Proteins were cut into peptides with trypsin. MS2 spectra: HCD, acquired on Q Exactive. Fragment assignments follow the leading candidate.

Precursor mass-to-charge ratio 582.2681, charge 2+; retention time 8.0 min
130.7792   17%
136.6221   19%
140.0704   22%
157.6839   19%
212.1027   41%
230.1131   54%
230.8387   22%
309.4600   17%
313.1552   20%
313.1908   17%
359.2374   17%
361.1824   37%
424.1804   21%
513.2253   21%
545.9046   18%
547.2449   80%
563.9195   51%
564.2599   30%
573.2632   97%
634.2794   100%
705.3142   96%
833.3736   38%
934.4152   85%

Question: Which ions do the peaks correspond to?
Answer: [(212.1027, "b2-H2O"), (230.1131, "b2"), (361.1824, "y3"), (513.2253, "b5-NH3"), (547.2449, "y5"), (573.2632, "precursor-H2O++"), (634.2794, "y6"), (705.3142, "y7"), (833.3736, "y8"), (934.4152, "y9")]

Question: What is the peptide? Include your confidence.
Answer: QTTQASGEEGR
Chance of being right: 99%